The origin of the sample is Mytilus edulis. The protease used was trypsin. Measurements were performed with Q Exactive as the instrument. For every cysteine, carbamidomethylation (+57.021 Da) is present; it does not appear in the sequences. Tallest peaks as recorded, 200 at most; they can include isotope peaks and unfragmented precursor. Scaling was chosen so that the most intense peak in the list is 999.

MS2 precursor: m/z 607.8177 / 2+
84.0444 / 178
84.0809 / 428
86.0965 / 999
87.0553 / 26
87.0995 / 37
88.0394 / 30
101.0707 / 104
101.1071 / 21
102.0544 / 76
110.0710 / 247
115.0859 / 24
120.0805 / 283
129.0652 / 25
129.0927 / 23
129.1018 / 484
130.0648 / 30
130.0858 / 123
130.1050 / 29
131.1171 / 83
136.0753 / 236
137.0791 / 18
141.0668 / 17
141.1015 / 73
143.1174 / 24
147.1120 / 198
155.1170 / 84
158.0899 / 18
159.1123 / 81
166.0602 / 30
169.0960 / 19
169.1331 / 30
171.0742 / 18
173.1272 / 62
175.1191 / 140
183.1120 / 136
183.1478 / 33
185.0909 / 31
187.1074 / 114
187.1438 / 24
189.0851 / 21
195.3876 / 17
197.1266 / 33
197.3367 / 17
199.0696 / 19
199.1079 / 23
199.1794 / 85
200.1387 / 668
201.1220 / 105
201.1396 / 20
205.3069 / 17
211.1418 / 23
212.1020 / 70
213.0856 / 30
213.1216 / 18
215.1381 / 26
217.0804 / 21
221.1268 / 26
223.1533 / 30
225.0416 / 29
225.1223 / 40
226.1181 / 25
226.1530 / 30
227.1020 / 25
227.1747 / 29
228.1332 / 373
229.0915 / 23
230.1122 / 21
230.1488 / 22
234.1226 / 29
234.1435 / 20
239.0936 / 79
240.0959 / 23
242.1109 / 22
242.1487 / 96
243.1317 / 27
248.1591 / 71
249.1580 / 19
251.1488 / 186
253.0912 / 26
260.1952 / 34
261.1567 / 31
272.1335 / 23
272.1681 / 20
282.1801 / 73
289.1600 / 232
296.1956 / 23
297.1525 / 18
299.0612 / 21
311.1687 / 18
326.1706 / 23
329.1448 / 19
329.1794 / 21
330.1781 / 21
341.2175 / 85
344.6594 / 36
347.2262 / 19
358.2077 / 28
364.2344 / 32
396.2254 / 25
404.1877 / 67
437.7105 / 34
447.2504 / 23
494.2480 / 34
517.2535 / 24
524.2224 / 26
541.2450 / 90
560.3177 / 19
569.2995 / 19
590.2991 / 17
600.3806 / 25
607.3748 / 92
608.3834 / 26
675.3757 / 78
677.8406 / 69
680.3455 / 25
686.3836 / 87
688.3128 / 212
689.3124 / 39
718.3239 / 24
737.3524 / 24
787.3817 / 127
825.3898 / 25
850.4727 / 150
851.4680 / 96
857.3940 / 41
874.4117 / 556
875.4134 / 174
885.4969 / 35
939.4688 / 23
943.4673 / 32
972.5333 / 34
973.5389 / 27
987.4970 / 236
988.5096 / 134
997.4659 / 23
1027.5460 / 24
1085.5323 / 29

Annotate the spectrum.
{"86.0965": "imm(L/I)", "87.0553": "a1", "87.0995": "imm(L/I) isotope", "88.0394": "imm(D)", "110.0710": "imm(H)", "120.0805": "imm(F)", "158.0899": "y1-17", "159.1123": "SV-28 internal", "169.0960": "SV-18 internal", "173.1272": "IS-28 internal", "175.1191": "y1", "183.1120": "IS-18 internal", "187.1074": "SV internal", "199.1794": "LI-28 internal", "200.1387": "a2", "201.1220": "IS internal", "201.1396": "a2 isotope", "227.1747": "LI internal", "228.1332": "b2", "253.0912": "HD internal", "272.1335": "y2-17", "289.1600": "y2", "341.2175": "b3", "344.6594": "y5(2+)", "404.1877": "y3", "437.7105": "y7(2+)", "494.2480": "y8(2+)", "524.2224": "y4-17", "541.2450": "y4", "688.3128": "y5", "689.3124": "y5 isotope", "787.3817": "y6", "857.3940": "y7-17", "874.4117": "y7", "875.4134": "y7 isotope", "987.4970": "y8"}

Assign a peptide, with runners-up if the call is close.
NLISVFHDNR 99%

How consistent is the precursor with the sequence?
The error is +0.4 ppm, given a calculated m/z of 607.8175.

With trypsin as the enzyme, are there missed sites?
No site was missed.